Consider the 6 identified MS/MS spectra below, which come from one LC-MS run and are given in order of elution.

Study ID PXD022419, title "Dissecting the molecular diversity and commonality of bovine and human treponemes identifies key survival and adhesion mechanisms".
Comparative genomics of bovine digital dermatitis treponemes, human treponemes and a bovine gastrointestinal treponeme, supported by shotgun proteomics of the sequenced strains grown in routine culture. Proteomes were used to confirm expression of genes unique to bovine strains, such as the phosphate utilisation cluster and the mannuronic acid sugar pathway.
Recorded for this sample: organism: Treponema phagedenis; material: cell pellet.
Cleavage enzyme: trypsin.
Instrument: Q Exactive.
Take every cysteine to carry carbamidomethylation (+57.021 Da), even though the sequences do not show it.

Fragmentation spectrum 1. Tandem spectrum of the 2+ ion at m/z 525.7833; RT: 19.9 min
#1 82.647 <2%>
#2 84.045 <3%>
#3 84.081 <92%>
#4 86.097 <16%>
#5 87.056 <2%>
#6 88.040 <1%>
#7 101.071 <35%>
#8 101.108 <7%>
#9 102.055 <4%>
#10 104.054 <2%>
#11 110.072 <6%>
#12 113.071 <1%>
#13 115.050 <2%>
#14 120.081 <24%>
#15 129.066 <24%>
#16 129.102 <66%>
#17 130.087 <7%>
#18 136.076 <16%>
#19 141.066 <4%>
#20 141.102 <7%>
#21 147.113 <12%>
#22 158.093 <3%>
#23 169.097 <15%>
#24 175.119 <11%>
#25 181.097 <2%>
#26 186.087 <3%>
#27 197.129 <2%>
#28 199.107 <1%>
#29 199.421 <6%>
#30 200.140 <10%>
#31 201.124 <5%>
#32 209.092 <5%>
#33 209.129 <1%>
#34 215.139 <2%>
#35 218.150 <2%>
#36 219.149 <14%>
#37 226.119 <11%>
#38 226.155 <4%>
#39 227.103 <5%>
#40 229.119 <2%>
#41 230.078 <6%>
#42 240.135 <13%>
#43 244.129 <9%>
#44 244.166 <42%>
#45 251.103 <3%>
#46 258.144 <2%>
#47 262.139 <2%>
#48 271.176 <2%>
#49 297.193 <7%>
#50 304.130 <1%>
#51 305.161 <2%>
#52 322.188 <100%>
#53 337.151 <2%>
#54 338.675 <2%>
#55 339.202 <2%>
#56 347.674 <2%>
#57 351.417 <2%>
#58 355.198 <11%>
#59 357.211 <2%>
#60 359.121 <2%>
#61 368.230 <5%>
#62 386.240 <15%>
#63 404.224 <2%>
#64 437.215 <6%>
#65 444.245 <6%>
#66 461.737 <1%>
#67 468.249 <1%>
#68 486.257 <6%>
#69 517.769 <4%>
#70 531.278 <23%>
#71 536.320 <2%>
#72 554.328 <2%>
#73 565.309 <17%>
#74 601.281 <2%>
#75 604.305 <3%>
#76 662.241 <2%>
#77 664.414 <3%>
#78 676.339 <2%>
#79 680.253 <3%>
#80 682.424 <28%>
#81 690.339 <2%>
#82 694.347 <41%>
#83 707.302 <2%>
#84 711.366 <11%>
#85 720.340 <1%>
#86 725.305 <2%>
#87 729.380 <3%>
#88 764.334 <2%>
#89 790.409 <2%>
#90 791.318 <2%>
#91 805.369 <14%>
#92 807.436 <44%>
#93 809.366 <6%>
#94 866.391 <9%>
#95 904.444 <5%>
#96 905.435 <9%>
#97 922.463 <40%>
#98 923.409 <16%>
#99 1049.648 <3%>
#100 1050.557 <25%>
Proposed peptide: KDIEKDFR
Assignment confidence: almost certain, 99%
Formula: C46H75N13O15
Calculated monoisotopic mass: 1049.5506 Da
Residues whose order the peaks leave open: none
Marked peaks: 84.045 is imm. E-H2O, 84.081 is imm. K-NH3, 86.097 is imm. L/I, 88.040 is imm. D, 101.108 is a1, 102.055 is imm. E, 120.081 is imm. F, 158.093 is y1-NH3, 175.119 is y1, 226.119 is b2-H2O, 227.103 is b2-NH3, 244.129 is b2, 305.161 is y2-NH3, 322.188 is y2, 338.675 is y5-H2O^2+, 339.202 is b3-H2O, 357.211 is b3, 404.224 is y6^2+, 437.215 is y3, 461.737 is y7^2+, 468.249 is b4-H2O, 486.257 is b4, 565.309 is y4, 676.339 is y5-H2O, 694.347 is y5, 711.366 is b6-H2O, 729.380 is b6, 790.409 is y6-NH3, 807.436 is y6, 905.435 is y7-NH3, 922.463 is y7, 1050.557 is prec

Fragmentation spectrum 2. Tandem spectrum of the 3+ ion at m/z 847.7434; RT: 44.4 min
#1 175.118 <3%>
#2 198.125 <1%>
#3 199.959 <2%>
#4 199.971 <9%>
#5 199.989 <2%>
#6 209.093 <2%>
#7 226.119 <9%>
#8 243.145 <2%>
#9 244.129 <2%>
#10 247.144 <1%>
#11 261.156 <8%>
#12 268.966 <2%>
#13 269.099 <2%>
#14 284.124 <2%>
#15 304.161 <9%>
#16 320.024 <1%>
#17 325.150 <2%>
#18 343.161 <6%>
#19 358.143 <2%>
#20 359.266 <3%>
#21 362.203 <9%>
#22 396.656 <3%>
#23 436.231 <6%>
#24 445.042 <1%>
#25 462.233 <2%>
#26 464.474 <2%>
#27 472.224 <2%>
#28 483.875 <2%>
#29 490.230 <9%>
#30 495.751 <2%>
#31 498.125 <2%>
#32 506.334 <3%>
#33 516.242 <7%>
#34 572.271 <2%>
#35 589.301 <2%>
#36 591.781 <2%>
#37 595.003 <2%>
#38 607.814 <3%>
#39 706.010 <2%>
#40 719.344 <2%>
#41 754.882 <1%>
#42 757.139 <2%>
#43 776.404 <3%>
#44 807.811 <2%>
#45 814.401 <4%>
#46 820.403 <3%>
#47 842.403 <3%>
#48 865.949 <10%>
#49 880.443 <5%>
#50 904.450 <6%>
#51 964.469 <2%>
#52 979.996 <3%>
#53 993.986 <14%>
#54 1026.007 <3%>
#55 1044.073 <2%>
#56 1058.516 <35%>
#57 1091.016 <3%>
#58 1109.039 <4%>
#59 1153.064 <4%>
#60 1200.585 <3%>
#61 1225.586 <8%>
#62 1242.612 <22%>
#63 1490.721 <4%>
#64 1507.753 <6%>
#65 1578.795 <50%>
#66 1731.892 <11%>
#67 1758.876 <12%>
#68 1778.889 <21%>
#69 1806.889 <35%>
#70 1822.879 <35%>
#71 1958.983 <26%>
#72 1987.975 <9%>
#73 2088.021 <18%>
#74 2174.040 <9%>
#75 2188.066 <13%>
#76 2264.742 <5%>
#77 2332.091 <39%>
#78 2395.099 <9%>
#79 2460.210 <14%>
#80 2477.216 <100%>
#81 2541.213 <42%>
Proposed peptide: (-17.03)-QGFRPQGGFAGRPPAAPM(+15.99)PMETNK
Assignment confidence: highly likely, 85%
Formula: C111H169N33O32S2
Calculated monoisotopic mass: 2540.2053 Da
From protein: Translation initiation factor IF-2 (infB, A0AAE6IRQ9)
Residues whose order the peaks leave open: Q1-R4, P5-R12, P13-A15, P17-M18, P19-E21
Marked peaks: 243.145 is y2-H2O, 244.129 is y2-NH3, 261.156 is y2, 358.143 is int(PME), 362.203 is y3, 472.224 is b4, 719.344 is y6, 1225.586 is b12-NH3, 1242.612 is b12, 1490.721 is b15-NH3, 1507.753 is b15, 1578.795 is b16, 1758.876 is b18-CH4SO, 1822.879 is b18, 2395.099 is b23, 2541.213 is prec

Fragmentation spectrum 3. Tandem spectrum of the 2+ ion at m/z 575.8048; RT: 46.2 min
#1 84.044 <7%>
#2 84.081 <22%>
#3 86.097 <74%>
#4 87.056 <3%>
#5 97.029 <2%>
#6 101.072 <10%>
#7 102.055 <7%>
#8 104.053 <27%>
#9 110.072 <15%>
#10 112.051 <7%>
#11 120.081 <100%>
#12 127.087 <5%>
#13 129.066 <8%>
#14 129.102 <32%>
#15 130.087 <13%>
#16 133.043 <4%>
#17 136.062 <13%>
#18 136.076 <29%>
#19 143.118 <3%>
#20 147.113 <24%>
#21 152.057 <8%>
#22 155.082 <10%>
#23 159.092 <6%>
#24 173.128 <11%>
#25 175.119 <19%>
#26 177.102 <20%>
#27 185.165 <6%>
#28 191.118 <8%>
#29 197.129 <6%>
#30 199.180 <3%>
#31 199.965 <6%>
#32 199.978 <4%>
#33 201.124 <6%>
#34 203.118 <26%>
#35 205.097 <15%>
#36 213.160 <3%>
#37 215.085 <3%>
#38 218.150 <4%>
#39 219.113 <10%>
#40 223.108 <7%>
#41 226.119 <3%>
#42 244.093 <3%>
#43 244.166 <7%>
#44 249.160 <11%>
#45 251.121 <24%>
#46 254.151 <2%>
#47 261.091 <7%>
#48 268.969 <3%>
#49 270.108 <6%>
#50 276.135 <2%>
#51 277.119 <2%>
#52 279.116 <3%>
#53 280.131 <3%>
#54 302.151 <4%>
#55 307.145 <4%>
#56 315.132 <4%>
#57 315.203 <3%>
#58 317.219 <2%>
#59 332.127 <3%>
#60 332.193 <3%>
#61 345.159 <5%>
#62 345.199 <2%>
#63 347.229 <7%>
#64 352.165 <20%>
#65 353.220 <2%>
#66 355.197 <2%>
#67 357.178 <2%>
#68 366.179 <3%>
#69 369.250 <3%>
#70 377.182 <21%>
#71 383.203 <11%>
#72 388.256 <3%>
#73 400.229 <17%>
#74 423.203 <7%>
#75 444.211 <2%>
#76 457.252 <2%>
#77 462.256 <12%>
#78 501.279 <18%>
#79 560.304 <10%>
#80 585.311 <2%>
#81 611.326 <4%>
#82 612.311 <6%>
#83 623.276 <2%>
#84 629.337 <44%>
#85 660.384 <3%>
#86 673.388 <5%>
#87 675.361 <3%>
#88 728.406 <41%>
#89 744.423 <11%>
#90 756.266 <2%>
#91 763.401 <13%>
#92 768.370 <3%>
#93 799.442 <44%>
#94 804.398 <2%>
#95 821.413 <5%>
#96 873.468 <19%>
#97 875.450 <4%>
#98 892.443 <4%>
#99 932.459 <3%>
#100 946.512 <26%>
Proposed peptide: GFFAVQTPQR
Assignment confidence: almost certain, 99%
Formula: C53H79N15O14
Calculated monoisotopic mass: 1149.5931 Da
From protein: Flagellar basal-body rod protein FlgF (flgF, A0A0B7GY87)
Residues whose order the peaks leave open: G1-F2, P8-Q9
Marked peaks: 84.044 is imm. Q-NH3, 101.072 is imm. Q, 120.081 is imm. F, 175.119 is y1, 177.102 is a2, 205.097 is b2, 352.165 is b3, 366.179 is int(FFA), 383.203 is y3-NH3, 400.229 is y3, 423.203 is b4, 501.279 is y4, 611.326 is y5-H2O, 612.311 is y5-NH3, 629.337 is y5, 728.406 is y6, 799.442 is y7, 946.512 is y8

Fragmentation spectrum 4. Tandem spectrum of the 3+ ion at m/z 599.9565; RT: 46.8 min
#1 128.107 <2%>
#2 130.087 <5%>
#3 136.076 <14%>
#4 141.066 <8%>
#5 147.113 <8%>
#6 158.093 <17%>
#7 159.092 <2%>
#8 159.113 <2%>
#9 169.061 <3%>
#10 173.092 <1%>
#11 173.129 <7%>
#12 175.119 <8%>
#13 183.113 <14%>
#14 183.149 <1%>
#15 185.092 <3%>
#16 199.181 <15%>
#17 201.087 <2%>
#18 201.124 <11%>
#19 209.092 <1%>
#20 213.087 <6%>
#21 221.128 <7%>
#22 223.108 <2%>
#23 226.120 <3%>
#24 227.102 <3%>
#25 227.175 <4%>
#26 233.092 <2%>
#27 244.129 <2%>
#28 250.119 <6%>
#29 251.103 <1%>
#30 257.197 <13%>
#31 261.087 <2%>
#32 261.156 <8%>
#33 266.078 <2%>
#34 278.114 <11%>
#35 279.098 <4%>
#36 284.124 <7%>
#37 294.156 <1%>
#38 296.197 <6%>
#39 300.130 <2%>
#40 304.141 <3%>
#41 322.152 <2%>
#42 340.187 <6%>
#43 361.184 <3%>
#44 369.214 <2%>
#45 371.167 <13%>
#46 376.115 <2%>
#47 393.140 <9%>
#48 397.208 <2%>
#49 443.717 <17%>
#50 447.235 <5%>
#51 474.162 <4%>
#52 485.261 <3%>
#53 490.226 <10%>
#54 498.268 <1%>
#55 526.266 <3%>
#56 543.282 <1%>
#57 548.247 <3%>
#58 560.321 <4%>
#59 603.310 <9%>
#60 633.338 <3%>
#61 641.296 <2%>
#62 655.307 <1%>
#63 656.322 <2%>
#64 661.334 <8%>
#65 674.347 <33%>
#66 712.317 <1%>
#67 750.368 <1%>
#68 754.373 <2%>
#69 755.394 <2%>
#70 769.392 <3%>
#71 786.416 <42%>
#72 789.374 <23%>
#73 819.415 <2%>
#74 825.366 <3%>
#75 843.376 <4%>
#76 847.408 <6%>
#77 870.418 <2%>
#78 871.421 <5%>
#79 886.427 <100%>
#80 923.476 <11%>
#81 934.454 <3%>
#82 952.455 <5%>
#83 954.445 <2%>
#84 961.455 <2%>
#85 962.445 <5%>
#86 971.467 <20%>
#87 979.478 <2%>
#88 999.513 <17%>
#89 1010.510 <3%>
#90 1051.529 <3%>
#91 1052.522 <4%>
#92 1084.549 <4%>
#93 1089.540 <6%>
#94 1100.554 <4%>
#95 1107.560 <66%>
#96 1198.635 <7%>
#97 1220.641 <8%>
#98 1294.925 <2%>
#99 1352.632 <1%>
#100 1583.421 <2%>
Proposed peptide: NANYDIPSHPELWNK
Assignment confidence: almost certain, 99%
Formula: C81H116N22O25
Calculated monoisotopic mass: 1796.8482 Da
Residues whose order the peaks leave open: N1-N3, Y4-D5, P10-E11
Marked peaks: 130.087 is y1-NH3, 136.076 is imm. Y, 147.113 is y1, 158.093 is a2, 159.092 is imm. W, 169.061 is b2-NH3, 244.129 is y2-NH3, 261.156 is y2, 300.130 is b3, 304.141 is int(PSH-H2O), 322.152 is int(PSH), 340.187 is int(PEL), 393.140 is int(NYD), 447.235 is y3, 526.266 is int(PELW), 548.247 is int(PSHPE), 560.321 is y4, 661.334 is int(PSHPEL), 769.392 is y6-NH3, 786.416 is y6, 923.476 is y7, 1010.510 is y8, 1089.540 is y9-H2O, 1107.560 is y9, 1220.641 is y10
Probable co-eluting peptide: VTLPDAIEADR, charge 2, m/z 600.32; its peaks: 175.119 is y1, 201.124 is b2, 361.184 is y3, 490.226 is y4, 603.310 is y5, 674.347 is y6, 789.374 is y7, 886.427 is y8, 999.513 is y9, 1100.554 is y10

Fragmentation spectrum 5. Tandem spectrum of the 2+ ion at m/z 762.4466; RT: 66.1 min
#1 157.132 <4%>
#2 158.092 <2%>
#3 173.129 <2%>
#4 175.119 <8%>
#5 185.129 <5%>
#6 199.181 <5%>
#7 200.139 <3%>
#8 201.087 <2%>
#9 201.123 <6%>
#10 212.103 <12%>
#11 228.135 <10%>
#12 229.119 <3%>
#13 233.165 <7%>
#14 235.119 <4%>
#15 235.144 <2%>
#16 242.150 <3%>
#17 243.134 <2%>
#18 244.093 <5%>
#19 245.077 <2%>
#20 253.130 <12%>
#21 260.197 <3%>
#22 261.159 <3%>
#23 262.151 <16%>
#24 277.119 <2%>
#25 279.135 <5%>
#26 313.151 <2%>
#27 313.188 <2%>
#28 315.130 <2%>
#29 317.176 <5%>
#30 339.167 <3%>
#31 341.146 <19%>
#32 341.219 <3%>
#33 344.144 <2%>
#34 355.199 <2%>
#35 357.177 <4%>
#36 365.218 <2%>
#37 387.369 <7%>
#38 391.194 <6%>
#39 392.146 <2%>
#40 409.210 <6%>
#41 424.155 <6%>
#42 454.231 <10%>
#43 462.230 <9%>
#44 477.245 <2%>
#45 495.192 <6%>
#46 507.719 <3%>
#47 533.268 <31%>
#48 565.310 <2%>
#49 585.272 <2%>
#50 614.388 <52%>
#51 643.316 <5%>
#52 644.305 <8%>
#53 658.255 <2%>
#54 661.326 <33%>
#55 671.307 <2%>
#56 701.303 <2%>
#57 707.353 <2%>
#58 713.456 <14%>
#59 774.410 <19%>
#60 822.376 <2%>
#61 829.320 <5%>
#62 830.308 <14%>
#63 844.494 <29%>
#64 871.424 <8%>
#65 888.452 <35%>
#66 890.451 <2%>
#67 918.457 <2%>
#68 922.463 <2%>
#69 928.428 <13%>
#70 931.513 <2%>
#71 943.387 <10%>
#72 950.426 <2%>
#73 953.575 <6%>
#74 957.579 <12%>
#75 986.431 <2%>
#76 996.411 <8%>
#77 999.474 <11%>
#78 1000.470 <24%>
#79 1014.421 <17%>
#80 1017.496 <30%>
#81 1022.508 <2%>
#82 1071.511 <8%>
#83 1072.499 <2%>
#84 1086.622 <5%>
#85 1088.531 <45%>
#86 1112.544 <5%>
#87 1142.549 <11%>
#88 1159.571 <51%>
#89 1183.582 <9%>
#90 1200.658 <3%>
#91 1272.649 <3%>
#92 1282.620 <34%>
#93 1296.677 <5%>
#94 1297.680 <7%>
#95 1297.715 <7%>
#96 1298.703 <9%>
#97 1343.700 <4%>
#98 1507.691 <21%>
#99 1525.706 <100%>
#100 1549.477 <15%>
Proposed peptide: LLPNEIMVPGSILK
Assignment confidence: highly likely, 90%
Formula: C70H122N16O19S
Calculated monoisotopic mass: 1522.8793 Da
From protein: UDP-N-acetylmuramoylalanine--D-glutamate ligase (murD, A0AAE6IUK7)
Residues whose order the peaks leave open: P9-I12, L13-K14
Marked peaks: 199.181 is a2, 260.197 is y2, 614.388 is y6, 713.456 is y7, 844.494 is y8, 957.579 is y9, 1086.622 is y10, 1200.658 is y11, 1297.715 is y12
Probable co-eluting peptide: FEM(+15.99)AYNGIAIAAENLQAAESR, charge 3, m/z 762.37; its peaks: 175.119 is y1, 262.151 is y2, 277.119 is b2, 391.194 is y3, 424.155 is b3, 462.230 is y4, 495.192 is b4, 533.268 is y5, 658.255 is b5, 661.326 is y6, 774.410 is y7, 829.320 is b7, 888.452 is y8, 1017.496 is y9, 1088.531 is y10, 1159.571 is y11, 1272.649 is y12

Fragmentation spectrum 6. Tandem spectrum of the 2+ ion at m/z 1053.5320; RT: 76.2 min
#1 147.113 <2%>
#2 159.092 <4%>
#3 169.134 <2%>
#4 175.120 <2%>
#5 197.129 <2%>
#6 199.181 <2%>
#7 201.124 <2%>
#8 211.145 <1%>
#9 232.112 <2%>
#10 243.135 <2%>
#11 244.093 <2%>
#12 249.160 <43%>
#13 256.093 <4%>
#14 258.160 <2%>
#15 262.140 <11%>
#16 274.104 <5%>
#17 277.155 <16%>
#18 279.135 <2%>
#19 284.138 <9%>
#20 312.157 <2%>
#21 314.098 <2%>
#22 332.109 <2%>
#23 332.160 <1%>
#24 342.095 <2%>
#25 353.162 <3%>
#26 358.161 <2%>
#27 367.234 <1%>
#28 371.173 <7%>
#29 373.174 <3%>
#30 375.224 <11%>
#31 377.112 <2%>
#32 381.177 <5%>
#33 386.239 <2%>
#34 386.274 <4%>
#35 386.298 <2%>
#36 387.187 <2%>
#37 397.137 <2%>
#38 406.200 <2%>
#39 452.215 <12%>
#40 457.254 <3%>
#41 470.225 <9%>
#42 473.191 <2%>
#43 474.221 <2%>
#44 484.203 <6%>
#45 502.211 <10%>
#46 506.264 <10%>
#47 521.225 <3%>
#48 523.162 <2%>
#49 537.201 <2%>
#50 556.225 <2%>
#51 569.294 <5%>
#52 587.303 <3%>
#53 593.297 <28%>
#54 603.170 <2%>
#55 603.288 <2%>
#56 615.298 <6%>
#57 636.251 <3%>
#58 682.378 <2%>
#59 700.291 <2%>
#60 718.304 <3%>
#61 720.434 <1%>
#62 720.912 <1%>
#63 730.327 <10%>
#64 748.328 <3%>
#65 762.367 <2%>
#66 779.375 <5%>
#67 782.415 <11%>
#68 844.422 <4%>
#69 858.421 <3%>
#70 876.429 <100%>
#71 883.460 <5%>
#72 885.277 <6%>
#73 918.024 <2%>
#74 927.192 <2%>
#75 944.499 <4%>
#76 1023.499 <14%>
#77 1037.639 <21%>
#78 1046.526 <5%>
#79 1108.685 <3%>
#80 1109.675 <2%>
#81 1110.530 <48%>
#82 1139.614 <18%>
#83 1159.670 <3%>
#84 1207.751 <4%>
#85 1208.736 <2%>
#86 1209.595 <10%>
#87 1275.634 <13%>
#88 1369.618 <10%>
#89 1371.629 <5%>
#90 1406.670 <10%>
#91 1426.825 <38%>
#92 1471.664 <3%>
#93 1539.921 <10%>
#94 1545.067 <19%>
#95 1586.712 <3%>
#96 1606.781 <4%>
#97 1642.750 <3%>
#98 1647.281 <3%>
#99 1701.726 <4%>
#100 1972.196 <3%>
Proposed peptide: DSALLSLMTQYTPVEANPR
Assignment confidence: highly likely, 90%
Formula: C91H148N24O31S
Calculated monoisotopic mass: 2105.0463 Da
Residues whose order the peaks leave open: D1-A3, T9-Q10, P13-E15, A16-P18
Marked peaks: 175.120 is y1, 256.093 is b3-H2O, 274.104 is b3, 387.187 is b4, 457.254 is y4, 569.294 is b6-H2O, 587.303 is b6, 682.378 is b7-H2O, 782.415 is y7, 883.460 is y8, 1046.526 is y9, 1275.634 is y11, 1406.670 is y12, 1606.781 is y14